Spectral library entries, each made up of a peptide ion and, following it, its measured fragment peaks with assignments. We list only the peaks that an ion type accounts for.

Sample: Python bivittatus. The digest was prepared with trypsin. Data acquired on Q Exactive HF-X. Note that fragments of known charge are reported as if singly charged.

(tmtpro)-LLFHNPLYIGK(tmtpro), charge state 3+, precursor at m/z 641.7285
110.072/77 = immonium H,
120.081/13 = immonium F,
136.076/7 = immonium Y,
183.149/14 = int(PL-CO),
211.144/14 = int(PL),
212.103/3 = int(NP),
249.160/4 = int(LY-CO),
252.109/10 = int(HN),
277.155/2 = int(LY),
305.214/11 = cleaved tag,
325.187/4 = int(NPL),
374.207/10 = int(PLY),
390.303/5 = a(1),
399.178/2 = int(FHN),
418.298/20 = b(1),
451.320/31 = y(1),
503.388/2 = a(2),
508.341/59 = y(2),
531.383/35 = b(2),
621.425/37 = y(3),
650.457/8 = a(3),
678.451/75 = b(3),
784.489/37 = y(4),
787.515/14 = a(4),
815.510/55 = b(4),
897.572/6 = y(5),
901.558/13 = a(5),
911.536/6 = b(5)-H2O,
929.553/100 = b(5),
994.626/21 = y(6),
1026.605/31 = b(6),
1111.696/11 = a(7),
1122.663/5 = b(7)-NH3,
1139.690/17 = b(7),
1302.753/3 = b(8)
Estimated confidence: high

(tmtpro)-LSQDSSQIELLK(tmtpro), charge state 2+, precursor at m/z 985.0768
305.214/33 = cleaved tag,
390.304/23 = a(1),
418.299/58 = b(1),
451.320/100 = y(1),
505.330/18 = b(2),
564.404/48 = y(2),
605.395/4 = a(3),
615.378/3 = b(3)-H2O,
633.389/11 = b(3),
677.488/38 = y(3),
748.416/50 = b(4),
788.522/5 = y(4)-H2O,
806.531/40 = y(4),
835.448/19 = b(5),
894.483/3 = a(6),
904.471/4 = b(6)-H2O,
919.614/18 = y(5),
922.481/15 = b(6),
1022.542/11 = a(7),
1030.653/5 = y(6)-NH3,
1032.527/14 = b(7)-H2O,
1047.672/7 = y(6),
1050.538/45 = b(7),
1134.707/12 = y(7),
1135.625/5 = a(8),
1163.624/41 = b(8),
1221.738/29 = y(8),
1274.653/5 = b(9)-H2O,
1292.665/58 = b(9),
1336.765/10 = y(9),
1388.728/4 = b(10)-NH3,
1405.750/41 = b(10)
Estimated confidence: high

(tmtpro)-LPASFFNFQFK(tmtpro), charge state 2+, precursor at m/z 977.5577
120.081/5 = immonium F,
256.129/3 = int(PAS),
262.119/2 = int(FN),
305.214/30 = cleaved tag,
390.304/42 = a(1),
403.198/2 = int(PASF),
418.298/100 = b(1),
451.320/25 = y(1),
550.266/2 = int(PASFF),
558.394/2 = a(3),
586.388/8 = b(3),
598.388/24 = y(2),
655.409/2 = b(4)-H2O,
664.309/3 = int(PASFFN),
673.420/7 = b(4),
709.419/5 = y(3)-NH3,
726.446/15 = y(3),
792.494/3 = a(5),
820.490/7 = b(5),
873.515/13 = y(4),
939.561/2 = a(6),
967.557/3 = b(6),
968.560/3 = precursor-H2O^2+,
987.558/6 = y(5),
1081.600/8 = b(7),
1134.627/10 = y(6),
1356.727/6 = b(9),
1439.767/2 = y(9),
1503.796/3 = b(10)
Estimated confidence: high

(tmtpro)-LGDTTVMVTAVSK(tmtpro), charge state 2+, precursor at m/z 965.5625
305.214/35 = cleaved tag,
390.303/11 = a(1),
418.299/42 = b(1),
451.320/76 = y(1),
475.319/6 = b(2),
538.352/100 = y(2),
590.347/48 = b(3),
637.421/27 = y(3),
691.395/14 = b(4),
708.458/24 = y(4),
764.450/3 = a(5),
774.434/9 = b(5)-H2O,
792.442/31 = b(5),
809.506/39 = y(5),
863.516/8 = a(6),
873.501/20 = b(6)-H2O,
891.511/47 = b(6),
908.576/17 = y(6),
1022.551/58 = b(7),
1039.614/27 = y(7),
1121.619/41 = b(8),
1138.684/10 = y(8),
1204.655/9 = b(9)-H2O,
1222.666/19 = b(9),
1239.733/6 = y(9),
1275.694/12 = b(10)-H2O,
1293.708/12 = b(10),
1340.778/18 = y(10),
1392.772/22 = b(11),
1512.830/13 = y(12)
Estimated confidence: high